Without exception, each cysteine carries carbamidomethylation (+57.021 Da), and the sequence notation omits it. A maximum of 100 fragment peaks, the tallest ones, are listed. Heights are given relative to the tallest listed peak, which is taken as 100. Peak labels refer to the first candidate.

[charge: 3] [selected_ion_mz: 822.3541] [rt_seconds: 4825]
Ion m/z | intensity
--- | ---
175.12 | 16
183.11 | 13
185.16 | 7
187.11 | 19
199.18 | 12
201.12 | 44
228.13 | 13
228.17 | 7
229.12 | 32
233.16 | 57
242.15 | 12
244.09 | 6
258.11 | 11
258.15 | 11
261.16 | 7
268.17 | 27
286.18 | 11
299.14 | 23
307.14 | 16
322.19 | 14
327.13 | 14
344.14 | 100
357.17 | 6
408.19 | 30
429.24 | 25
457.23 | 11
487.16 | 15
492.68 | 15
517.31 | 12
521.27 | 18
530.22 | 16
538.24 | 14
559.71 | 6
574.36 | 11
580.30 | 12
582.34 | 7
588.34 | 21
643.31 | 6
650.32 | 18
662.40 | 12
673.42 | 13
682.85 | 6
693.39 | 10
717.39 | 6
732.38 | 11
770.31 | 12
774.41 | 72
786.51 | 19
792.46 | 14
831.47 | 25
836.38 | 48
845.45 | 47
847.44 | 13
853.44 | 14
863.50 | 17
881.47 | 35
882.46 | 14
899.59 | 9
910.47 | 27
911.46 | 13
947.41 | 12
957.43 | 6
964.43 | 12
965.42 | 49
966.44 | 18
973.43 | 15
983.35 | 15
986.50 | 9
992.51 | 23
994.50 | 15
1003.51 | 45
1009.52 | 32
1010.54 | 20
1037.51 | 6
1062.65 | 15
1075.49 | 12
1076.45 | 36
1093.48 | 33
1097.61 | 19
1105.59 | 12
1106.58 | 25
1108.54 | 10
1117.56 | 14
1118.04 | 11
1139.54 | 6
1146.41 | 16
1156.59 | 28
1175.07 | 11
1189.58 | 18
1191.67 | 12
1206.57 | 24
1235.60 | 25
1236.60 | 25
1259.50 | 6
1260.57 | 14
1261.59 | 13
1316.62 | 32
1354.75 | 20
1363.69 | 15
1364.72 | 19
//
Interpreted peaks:
m/z 307.14: y2 +CK
m/z 408.19: y3 +T
m/z 521.27: y4 +I
m/z 650.32: y5 +E
m/z 836.38: y7 +GE
m/z 965.42: y8 +E
m/z 1093.48: y9 +Q
m/z 1206.57: y10 +I
m/z 187.11: b2 +VS
m/z 286.18: b3 +V
m/z 983.35: b8
m/z 1146.41: b9 +Y
m/z 1259.50: b10 +L
m/z 947.41: y8-H2O
m/z 1076.45: y9-NH3
m/z 538.24: y9-H2O++
m/z 268.17: b3-H2O
Peptide candidates:
#1 VSVLCQENYLIQEGEEITCK with an iron(III) ion in place of three protons (+52.911 Da); the site is not settled | 0.90
Protein match: Complement factor H (CFH, P08603) | Neutral mass: 2464.040 Da

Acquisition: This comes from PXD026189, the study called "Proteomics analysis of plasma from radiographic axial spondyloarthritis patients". Species of origin: Homo sapiens. The sample: material: depleted plasma; time: baseline; treatment: none (pre-treatment); clinical group: axial spondyloarthritis, non-responder. Digestion of the proteins employed trypsin. Instrument | Q Exactive HF.